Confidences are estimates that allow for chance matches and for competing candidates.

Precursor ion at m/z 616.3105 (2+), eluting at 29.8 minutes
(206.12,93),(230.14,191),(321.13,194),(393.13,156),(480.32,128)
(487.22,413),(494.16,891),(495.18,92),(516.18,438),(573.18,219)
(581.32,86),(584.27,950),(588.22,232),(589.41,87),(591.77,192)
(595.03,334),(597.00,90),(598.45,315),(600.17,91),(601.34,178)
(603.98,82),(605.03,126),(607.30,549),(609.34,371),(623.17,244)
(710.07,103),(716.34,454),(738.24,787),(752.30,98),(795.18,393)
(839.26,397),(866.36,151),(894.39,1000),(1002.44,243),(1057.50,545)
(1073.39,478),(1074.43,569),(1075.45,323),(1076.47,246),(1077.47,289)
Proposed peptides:
- (tmt)-YSEEGVYR (99%)
Monoisotopic mass: 1230.6084 Da
Precursor neutral mass: 1230.606 Da
Residues the ladder does not order: none
Annotation:
(206.12,93) (?),(230.14,191) (?),(321.13,194) (y2-17),(393.13,156) (b1),(480.32,128) (b2)
(487.22,413) (?),(494.16,891) (y4),(495.18,92) (y4+i),(516.18,438) (?),(573.18,219) (?)
(581.32,86) (a3),(584.27,950) (?),(588.22,232) (?),(589.41,87) (?),(591.77,192) (?)
(595.03,334) (?),(597.00,90) (?),(598.45,315) (?),(600.17,91) (?),(601.34,178) (?)
(603.98,82) (?),(605.03,126) (?),(607.30,549) (p-18^2),(609.34,371) (b3),(623.17,244) (y5)
(710.07,103) (?),(716.34,454) (?),(738.24,787) (b4),(752.30,98) (y6),(795.18,393) (b5)
(839.26,397) (y7),(866.36,151) (a6),(894.39,1000) (b6),(1002.44,243) (?),(1057.50,545) (b7)
(1073.39,478) (?),(1074.43,569) (?),(1075.45,323) (?),(1076.47,246) (?),(1077.47,289) (?)

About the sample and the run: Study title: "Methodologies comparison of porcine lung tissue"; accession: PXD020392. Sample origin: Sus scrofa domesticus. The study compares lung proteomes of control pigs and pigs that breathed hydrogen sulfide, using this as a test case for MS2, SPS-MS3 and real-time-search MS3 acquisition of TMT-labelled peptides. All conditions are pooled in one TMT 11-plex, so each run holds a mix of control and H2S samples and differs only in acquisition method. Sample conditions: material: lung tissue; tmt mix: control and hydrogen sulfide inhalation lung samples; fraction: fraction 4. Proteins were digested with trypsin. Tandem mass spectra were obtained on Orbitrap Fusion Lumos by means of CID fragmentation. Low-resolution MS/MS; allow 0.5 m/z on fragment masses.